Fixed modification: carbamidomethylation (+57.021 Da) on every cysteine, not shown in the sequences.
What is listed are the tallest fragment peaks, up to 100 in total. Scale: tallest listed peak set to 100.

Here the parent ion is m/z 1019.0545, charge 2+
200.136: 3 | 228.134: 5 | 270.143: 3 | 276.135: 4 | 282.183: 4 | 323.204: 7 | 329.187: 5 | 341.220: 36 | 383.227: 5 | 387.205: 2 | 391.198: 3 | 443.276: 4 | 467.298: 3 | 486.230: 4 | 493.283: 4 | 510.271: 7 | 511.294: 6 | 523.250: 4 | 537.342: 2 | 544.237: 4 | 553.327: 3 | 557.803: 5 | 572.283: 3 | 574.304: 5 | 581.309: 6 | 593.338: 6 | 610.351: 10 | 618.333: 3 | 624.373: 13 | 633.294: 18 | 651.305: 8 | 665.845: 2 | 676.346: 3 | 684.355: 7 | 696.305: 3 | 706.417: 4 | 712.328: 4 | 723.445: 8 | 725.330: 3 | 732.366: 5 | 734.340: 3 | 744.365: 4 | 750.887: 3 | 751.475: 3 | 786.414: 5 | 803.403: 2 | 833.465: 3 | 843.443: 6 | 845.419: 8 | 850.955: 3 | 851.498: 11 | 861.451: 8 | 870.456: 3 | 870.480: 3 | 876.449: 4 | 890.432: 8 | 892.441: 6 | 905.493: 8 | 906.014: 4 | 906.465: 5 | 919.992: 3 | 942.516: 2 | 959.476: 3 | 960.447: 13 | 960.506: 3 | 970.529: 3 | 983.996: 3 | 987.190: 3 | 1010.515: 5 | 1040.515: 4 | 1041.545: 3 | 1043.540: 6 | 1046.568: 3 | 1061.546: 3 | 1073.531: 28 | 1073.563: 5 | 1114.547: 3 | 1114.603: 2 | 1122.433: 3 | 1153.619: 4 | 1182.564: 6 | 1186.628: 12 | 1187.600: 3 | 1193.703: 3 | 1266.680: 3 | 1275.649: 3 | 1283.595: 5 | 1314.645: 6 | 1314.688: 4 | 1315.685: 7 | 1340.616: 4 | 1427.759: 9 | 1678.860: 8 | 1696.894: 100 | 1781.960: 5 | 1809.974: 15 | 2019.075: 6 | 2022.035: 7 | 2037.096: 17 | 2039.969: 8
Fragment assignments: 510.271: y4, 581.309: y5 +A, 744.365: y6 +Y, 845.419: y7 +T, 960.447: y8 +D, 1073.531: y9 +I, 1186.628: y10 +L, 1314.688: y11 +Q, 1427.759: y12 +L, 1696.894: y15 +PAT, 1809.974: y16 +L, 905.493: y16(2+), 228.134: b2 +NL, 341.220: b3 +L, 610.351: b6 +PAT, 723.445: b7 +L, 851.498: b8 +Q, 1678.860: y15-H2O, 323.204: b3-H2O, 593.338: b6-NH3, 706.417: b7-NH3, 200.136: a2, 282.183: int(LPA), 511.294: int(PATLQ), 624.373: int(PATLQL)
Best hit: NLLPATLQLIDTYASFTR [near certain]
Mods: none
Calculated monoisotopic mass: 2036.0942 Da
Share of listed intensity explained: 50%
Bonds covered: 11 of 17
From protein: E3 ubiquitin-protein ligase UBR4 (UBR4, Q5T4S7)
Residues: 1157-1174
Taxon: Homo sapiens
Neutral mass: 2036.094 Da

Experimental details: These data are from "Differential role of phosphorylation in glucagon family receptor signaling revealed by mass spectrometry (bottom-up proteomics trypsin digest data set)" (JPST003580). The material is from Homo sapiens. The sample: strain: FreeStyle 293-F; material: cells; treatment: vehicle (DMSO); time: 10 min. Proteolysis was carried out with trypsin.